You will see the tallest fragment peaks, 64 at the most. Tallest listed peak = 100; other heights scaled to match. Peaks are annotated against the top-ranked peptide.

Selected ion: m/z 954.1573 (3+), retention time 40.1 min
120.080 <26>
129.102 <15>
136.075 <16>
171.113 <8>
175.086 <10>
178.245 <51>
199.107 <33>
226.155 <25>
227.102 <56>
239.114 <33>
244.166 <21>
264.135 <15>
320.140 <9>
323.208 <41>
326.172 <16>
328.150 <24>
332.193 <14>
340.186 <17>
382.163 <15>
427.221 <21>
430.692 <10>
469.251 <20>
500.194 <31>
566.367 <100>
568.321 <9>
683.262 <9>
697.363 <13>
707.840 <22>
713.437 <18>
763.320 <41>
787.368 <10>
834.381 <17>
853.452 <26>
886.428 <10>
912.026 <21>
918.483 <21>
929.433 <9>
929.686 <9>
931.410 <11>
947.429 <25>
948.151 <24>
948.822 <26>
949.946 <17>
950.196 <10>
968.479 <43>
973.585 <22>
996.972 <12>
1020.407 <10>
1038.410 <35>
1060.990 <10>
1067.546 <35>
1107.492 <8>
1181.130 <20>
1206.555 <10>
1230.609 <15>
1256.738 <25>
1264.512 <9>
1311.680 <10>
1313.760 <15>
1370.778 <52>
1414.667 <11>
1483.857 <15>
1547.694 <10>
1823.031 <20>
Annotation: 566.367 is y5 | 1370.778 is y13 | 323.208 is int(PPK) | 1038.410 is b9 | 239.114 is b2 | 500.194 is b4 | 120.080 is imm. F | 226.155 is y2-18 | 1256.738 is y11 | 948.151 is p-18^3 | 973.585 is y8 | 912.026 is y17^2 | 244.166 is y2 | 1823.031 is y17 | 1181.130 is y22^2 | 713.437 is y6 | 340.186 is int(PEL) | 129.102 is y1-18 | 1483.857 is y14 | 1313.760 is y12 | 1311.680 is y24^2 | 1020.407 is b9-18 | 1547.694 is b14 | 1264.512 is b11
Interpretation: THTC(cam)PP(ox)C(cam)PAPELLGGPSVFLFPPKPK (less likely, 15%); THTC(cam)PPC(cam)P(ox)APELLGGPSVFLFPPKPK (less likely, 15%); THTC(cam)P(ox)PC(cam)PAPELLGGPSVFLFPPKPK (less likely, 15%)
Too few site-determining ions to place the modification firmly.
Neutral mass: 2859.450 Da

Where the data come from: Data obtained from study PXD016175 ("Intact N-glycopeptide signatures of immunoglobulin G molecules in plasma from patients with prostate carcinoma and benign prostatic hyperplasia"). Sample origin: Homo sapiens. Sample conditions: material: blood plasma, purified IgG; clinical group: prostate carcinoma; extract: HILIC N-glycopeptide enrichment. Digest: trypsin. Precursors were fragmented using HCD; instrument: Orbitrap Fusion Lumos.